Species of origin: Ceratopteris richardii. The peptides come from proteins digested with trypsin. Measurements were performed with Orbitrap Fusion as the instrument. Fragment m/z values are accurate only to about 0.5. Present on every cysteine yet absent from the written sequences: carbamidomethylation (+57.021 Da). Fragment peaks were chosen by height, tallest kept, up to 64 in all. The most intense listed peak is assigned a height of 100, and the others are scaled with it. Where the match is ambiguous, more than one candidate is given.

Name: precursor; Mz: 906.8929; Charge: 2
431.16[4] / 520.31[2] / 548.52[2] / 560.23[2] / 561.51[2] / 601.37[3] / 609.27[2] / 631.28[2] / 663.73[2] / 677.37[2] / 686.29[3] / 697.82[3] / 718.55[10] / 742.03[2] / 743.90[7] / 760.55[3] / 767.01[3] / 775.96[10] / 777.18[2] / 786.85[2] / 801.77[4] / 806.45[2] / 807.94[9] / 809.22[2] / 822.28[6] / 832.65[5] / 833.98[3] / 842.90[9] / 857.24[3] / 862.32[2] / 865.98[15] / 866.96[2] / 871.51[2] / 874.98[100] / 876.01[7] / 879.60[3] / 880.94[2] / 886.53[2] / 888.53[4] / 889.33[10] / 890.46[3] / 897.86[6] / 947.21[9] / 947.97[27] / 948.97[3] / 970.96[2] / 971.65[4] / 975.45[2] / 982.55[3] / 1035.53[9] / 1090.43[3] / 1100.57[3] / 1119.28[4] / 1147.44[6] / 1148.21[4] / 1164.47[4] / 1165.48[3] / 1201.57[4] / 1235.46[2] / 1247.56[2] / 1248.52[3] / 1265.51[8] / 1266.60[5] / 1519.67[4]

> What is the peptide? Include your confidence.
#1 FDDGLTESQM[Oxidation]LEHM[Oxidation]K 99%

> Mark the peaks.
ion	m/z
y3+	431.16
a5+	520.31
y4+	560.23
b6-H2O+	631.28
y12++	718.55
y13++	775.96
precursor-H2O++	897.86
b9-H2O+	975.45
y8+	1035.53
y9-NH3+	1147.44
y9+	1164.47
y9+ M+1	1165.48
b11-H2O+	1235.46
y10-H2O+	1247.56
y10-NH3+	1248.52
y10+	1265.51
y10+ M+1	1266.60
b13+	1519.67

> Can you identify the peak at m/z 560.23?
m/z 560.23 is due to y4+, that is, the last 4 residues (EHMK), charge 1+.

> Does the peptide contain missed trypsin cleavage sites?
No missed sites.

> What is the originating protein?
Glycine cleavage system P protein (KP509_33G048300, A0A8T2QQG9), residues 118 to 132.